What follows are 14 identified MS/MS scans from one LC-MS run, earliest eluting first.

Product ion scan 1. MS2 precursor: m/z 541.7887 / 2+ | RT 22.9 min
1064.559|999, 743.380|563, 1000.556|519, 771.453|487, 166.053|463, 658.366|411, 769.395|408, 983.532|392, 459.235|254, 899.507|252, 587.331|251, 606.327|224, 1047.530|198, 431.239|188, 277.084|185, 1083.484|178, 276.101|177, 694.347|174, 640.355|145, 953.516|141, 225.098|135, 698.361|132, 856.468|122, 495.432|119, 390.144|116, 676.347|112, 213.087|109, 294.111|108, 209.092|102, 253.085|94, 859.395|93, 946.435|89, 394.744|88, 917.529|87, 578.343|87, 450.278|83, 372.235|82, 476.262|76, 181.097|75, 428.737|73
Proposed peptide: EPLHKALQM(+15.99) (confidence 0.99)
Assigned peaks:
  166.053 y1
  294.111 y2
  606.327 y5
  743.380 y6
  856.468 y7
  428.737 y7²⁺
  953.516 y8
  917.529 b8
  276.101 y2-H2O
  277.084 y2-NH3
  209.092 b2-H2O
  459.235 b4-H2O
  587.331 b5-H2O
  658.366 b6-H2O
  771.453 b7-H2O
  899.507 b8-H2O
  450.278 int. LHKA

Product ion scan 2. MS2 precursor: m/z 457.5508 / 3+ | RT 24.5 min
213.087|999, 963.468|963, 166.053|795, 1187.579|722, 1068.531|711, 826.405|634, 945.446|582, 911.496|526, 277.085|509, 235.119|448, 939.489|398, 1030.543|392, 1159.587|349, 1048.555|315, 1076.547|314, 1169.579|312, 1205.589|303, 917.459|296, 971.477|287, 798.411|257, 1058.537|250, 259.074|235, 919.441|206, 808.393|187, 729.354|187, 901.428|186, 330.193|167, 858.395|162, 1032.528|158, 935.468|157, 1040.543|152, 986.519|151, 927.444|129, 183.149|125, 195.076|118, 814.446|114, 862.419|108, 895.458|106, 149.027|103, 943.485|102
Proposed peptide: HPLEDRNTIEM(+15.99) (confidence 0.99)
Assigned peaks:
  166.053 y1
  235.119 b2
  862.419 b7
  963.468 b8
  1076.547 b9
  1205.589 b10
  277.085 y2-H2O
  1169.579 y10-CH4SO
  330.193 b3-H2O
  945.446 b8-H2O
  1058.537 b9-H2O
  1187.579 b10-H2O
  935.468 a8
  1048.555 a9

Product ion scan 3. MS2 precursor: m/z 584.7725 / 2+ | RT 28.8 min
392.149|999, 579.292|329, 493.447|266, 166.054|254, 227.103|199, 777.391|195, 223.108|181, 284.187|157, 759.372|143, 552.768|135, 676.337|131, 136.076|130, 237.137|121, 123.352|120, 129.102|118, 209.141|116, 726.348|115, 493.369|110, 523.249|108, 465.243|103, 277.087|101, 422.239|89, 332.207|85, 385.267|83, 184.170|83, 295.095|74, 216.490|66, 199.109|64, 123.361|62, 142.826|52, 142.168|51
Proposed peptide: HVLDNPTPEM(+15.99) (confidence 0.99)
Assigned peaks:
  166.054 y1
  295.095 y2
  392.149 y3
  237.137 b2
  465.243 b4
  579.292 b5
  676.337 b6
  777.391 b7
  277.087 y2-H2O
  332.207 b3-H2O
  759.372 b7-H2O
  209.141 a2
  552.768 precursor-CH4SO²⁺
  199.109 int. PT
  227.103 int. PE

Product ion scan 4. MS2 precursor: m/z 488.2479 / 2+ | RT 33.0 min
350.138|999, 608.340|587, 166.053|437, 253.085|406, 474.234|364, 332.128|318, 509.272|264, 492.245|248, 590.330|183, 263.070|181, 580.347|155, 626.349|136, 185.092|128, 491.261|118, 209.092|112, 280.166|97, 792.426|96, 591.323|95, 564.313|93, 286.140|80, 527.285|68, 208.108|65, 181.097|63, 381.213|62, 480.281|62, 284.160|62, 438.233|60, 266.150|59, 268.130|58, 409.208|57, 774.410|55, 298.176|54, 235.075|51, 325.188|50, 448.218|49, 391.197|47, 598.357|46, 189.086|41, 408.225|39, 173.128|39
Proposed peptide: QPVTTVPSM(+15.99) (confidence 0.99)
Assigned peaks:
  166.053 y1
  253.085 y2
  350.138 y3
  325.188 b3
  527.285 b5
  626.349 b6
  189.086 y2-CH4SO
  235.075 y2-H2O
  286.140 y3-CH4SO
  332.128 y3-H2O
  208.108 b2-H2O
  209.092 b2-NH3
  408.225 b4-H2O
  409.208 b4-NH3
  509.272 b5-H2O
  608.340 b6-H2O
  792.426 b8-H2O
  598.357 a6
  185.092 int. PS
  266.150 int. VPS-H2O
  280.166 int. PVT-H2O
  284.160 int. VPS
  298.176 int. PVT

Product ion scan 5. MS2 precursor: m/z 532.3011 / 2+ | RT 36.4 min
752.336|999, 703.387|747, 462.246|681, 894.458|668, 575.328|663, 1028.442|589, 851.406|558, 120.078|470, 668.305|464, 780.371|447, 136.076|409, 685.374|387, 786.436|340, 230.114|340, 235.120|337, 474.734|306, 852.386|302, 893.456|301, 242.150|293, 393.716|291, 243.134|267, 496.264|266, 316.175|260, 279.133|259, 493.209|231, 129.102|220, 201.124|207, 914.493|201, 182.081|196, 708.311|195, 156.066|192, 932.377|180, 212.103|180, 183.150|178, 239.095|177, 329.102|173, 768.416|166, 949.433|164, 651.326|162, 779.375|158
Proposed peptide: HPVQIQTQL (confidence 0.99)
Assigned peaks:
  235.120 b2
  462.246 b4
  575.328 b5
  703.387 b6
  242.150 y2-H2O
  243.134 y2-NH3
  316.175 b3-H2O
  685.374 b6-H2O
  786.436 b7-H2O
  393.716 b7-H2O²⁺
  914.493 b8-H2O

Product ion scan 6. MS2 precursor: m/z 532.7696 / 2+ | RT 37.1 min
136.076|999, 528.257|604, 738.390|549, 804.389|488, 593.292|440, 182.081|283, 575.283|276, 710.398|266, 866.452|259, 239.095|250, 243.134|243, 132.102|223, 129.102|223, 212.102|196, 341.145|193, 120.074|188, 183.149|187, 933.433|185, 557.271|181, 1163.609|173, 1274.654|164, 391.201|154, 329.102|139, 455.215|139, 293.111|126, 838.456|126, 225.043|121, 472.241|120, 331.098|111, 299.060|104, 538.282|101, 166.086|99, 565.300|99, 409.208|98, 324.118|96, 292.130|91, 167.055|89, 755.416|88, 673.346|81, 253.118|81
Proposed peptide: KFDTTPNEL (confidence 0.99)
Assigned peaks:
  132.102 y1
  472.241 y4
  391.201 b3
  593.292 b5
  804.389 b7
  933.433 b8
  243.134 y2-H2O
  455.215 y4-NH3
  575.283 b5-H2O
  565.300 a5
  341.145 int. PNE

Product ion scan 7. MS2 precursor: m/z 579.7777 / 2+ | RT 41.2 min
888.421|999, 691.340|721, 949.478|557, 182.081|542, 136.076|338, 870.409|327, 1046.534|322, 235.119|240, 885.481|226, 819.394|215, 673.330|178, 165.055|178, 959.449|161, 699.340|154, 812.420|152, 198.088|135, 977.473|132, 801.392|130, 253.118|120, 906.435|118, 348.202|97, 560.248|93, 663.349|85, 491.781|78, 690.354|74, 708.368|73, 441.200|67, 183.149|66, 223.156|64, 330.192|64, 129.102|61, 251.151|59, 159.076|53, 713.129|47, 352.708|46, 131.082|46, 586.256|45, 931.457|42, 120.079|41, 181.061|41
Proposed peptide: HPIDDLQSAY (confidence 0.99)
Assigned peaks:
  182.081 y1
  253.118 y2
  235.119 b2
  348.202 b3
  691.340 b6
  819.394 b7
  906.435 b8
  977.473 b9
  330.192 b3-H2O
  560.248 b5-H2O
  673.330 b6-H2O
  801.392 b7-H2O
  888.421 b8-H2O
  959.449 b9-H2O
  663.349 a6
  949.478 a9
  131.082 int. SA-CO
  159.076 int. SA
  441.200 int. PIDD
  136.076 immonium Y

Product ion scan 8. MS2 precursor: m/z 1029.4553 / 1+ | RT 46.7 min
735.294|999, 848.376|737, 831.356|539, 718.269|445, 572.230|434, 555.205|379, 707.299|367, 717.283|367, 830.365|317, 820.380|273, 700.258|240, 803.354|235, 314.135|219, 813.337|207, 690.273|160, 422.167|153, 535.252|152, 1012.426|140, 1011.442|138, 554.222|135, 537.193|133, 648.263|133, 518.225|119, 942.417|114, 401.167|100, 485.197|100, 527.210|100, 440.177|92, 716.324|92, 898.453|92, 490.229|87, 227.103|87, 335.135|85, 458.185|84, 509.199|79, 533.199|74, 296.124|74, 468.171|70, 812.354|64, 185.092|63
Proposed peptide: TPSSCCRLY (confidence 0.90)
Assigned peaks:
  831.356 y7
  735.294 b7
  848.376 b8
  813.337 y7-H2O
  717.283 b7-H2O
  718.269 b7-NH3
  830.365 b8-H2O
  707.299 a7
  820.380 a8
  1011.442 precursor-H2O
  1012.426 precursor-NH3
  185.092 int. PS

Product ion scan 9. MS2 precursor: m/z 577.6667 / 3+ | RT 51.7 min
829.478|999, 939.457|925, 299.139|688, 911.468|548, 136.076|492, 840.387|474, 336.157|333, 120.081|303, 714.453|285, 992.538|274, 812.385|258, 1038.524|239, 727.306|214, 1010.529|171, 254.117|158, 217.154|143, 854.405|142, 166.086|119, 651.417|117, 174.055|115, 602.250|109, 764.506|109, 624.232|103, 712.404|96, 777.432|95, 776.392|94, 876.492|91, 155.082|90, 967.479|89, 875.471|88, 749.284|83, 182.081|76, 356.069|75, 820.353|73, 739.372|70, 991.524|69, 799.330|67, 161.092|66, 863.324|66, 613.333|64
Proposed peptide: APQKLLILDARSYTAA (confidence 0.90)
Assigned peaks:
  161.092 y2
  739.372 y7
  854.405 y8
  967.479 y9
  651.417 b6
  764.506 b7
  777.432 b14-NH3²⁺
  136.076 immonium Y

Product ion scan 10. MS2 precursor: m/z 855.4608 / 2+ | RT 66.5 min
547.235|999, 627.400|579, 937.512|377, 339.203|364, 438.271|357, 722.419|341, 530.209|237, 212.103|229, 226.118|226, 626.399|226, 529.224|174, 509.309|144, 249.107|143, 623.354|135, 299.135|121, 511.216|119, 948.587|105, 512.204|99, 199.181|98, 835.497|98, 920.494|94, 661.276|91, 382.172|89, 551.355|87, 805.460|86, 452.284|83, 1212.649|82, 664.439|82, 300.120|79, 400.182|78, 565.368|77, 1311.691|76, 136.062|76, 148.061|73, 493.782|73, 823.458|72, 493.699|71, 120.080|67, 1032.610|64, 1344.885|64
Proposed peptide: LIPQLVANVTNPNSTE (confidence 0.99)
Assigned peaks:
  148.061 y1
  249.107 y2
  547.235 y5
  661.276 y6
  452.284 b4
  565.368 b5
  664.439 b6
  948.587 b9
  529.224 y5-H2O
  530.209 y5-NH3
  1032.610 b10-NH3
  199.181 a2
  299.135 int. PNS
  339.203 int. IPQ
  400.182 int. PNST
  438.271 int. PQLV
  509.309 int. PQLVA
  623.354 int. PQLVAN

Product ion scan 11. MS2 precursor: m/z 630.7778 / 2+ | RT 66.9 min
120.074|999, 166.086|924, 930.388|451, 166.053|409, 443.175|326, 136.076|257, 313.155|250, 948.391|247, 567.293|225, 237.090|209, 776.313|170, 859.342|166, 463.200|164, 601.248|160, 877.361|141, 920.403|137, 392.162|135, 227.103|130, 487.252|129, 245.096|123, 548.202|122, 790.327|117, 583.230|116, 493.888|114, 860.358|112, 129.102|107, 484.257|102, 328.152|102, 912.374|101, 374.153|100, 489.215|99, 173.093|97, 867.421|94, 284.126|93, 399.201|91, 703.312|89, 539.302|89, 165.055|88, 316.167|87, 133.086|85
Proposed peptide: SPYPETDSAFF (confidence 0.90)
Assigned peaks:
  166.086 y1
  313.155 y2
  790.327 b7
  877.361 b8
  948.391 b9
  859.342 b8-H2O
  930.388 b9-H2O
  920.403 a9
  328.152 int. PET
  443.175 int. PETD
  601.248 int. PETDSA
  136.076 immonium Y

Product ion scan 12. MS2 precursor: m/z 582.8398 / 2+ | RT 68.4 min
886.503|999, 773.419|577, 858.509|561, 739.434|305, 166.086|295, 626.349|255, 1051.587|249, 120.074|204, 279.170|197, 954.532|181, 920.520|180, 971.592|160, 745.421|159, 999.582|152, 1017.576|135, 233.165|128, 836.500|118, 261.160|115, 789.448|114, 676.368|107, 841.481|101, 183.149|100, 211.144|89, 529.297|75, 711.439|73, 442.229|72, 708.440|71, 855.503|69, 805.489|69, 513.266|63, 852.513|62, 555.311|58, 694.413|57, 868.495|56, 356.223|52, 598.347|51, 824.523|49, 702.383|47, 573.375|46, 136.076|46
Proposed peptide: LPSEKAIFLF (confidence 0.99)
Assigned peaks:
  166.086 y1
  279.170 y2
  954.532 y8
  1051.587 y9
  211.144 b2
  555.311 b5
  626.349 b6
  739.434 b7
  886.503 b8
  999.582 b9
  261.160 y2-H2O
  868.495 b8-H2O
  183.149 a2
  711.439 a7
  858.509 a8
  971.592 a9
  442.229 int. PSEK
  513.266 int. PSEKA

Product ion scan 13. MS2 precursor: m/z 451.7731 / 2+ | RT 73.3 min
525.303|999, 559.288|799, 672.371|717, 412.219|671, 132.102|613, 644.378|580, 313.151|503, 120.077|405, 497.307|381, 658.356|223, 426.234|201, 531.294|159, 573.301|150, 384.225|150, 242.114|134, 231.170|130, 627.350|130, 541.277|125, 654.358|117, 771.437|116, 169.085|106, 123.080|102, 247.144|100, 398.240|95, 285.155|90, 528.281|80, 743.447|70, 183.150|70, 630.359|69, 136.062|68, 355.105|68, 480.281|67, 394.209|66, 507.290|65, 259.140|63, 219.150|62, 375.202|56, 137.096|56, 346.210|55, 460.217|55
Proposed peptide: LPSGAVFVI (confidence 0.99)
Assigned peaks:
  132.102 y1
  231.170 y2
  426.234 b5
  525.303 b6
  672.371 b7
  771.437 b8
  507.290 b6-H2O
  654.358 b7-H2O
  183.150 a2
  398.240 a5
  497.307 a6
  644.378 a7
  743.447 a8
  242.114 int. PSG
  313.151 int. PSGA
  346.210 int. VFV
  375.202 int. GAVF
  412.219 int. PSGAV
  559.288 int. PSGAVF

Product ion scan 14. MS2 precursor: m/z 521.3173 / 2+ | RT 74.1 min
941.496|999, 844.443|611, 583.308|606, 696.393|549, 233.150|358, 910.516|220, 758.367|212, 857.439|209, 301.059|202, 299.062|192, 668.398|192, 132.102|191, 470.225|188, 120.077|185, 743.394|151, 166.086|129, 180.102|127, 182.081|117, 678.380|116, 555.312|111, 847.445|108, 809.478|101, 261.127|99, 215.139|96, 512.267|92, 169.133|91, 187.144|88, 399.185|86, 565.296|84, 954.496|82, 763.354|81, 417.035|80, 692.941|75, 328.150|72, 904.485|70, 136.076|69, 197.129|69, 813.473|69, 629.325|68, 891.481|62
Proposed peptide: LPTEAAILTL (confidence 0.99)
Assigned peaks:
  132.102 y1
  233.150 y2
  512.267 b5
  583.308 b6
  696.393 b7
  809.478 b8
  910.516 b9
  215.139 y2-H2O
  813.473 y8-H2O
  565.296 b6-H2O
  678.380 b7-H2O
  555.312 a6
  668.398 a7
  328.150 int. PTE
  399.185 int. PTEA
  470.225 int. PTEAA

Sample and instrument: Species of origin: Homo sapiens. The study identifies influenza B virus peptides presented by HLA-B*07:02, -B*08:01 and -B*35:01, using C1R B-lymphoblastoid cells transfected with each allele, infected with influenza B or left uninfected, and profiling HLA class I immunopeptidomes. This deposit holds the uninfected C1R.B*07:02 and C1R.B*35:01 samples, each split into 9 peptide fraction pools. Experimental condition: strain: C1R.B*35:01; material: B-lymphoblastoid cells; genotype: transfected with HLA-B*35:01; treatment: uninfected; extract: HLA class I peptides immunopurified with W6/32 antibody; fraction: pool 4. Data were acquired on peptides that had not been treated with a protease. Source instrument: Q Exactive.